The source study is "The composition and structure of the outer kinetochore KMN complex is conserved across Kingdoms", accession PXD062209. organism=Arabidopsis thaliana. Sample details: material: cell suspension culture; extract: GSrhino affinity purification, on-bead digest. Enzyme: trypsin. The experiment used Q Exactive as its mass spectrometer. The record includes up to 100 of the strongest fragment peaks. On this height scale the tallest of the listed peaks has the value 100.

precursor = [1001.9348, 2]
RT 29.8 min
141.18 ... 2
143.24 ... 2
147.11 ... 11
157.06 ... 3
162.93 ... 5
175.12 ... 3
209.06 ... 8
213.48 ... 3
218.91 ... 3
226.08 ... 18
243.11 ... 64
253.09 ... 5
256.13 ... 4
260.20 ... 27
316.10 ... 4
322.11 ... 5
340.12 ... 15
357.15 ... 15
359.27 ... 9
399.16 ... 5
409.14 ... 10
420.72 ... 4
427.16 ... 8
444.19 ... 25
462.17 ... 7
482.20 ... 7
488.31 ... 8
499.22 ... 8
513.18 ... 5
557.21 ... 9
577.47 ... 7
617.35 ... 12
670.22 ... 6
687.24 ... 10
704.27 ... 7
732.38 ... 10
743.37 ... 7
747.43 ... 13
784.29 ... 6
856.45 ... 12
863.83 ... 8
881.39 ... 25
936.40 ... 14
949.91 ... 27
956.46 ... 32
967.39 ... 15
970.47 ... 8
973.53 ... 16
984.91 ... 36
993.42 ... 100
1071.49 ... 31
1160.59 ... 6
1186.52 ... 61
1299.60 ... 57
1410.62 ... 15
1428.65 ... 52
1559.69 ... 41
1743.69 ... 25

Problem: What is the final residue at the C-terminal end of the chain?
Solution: K = lysine.

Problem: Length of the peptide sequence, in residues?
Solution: It has 17 residues.

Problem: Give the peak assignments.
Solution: y1 147.11; y2 260.20; y3 359.27; y4 488.31; y5 617.35; y6 732.38; y8 956.46; y9 1071.49; y10 1186.52; y11 1299.60; y12 1428.65; y13 1559.69; b2 243.11; b3 357.15; b4 444.19; b6 704.27; b15 1743.69; y12-H2O 1410.62; y16-NH3²⁺ 936.40; b2-NH3 226.08; b3-NH3 340.12; b4-NH3 427.16; b5-H2O 557.21; b6-NH3 687.24; b15-NH3²⁺ 863.83; precursor-NH3²⁺ 993.42; internal HD 253.09; internal NSME 462.17

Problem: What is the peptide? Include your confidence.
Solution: NQNSMELDDSHDEEVLK
Certainty: secure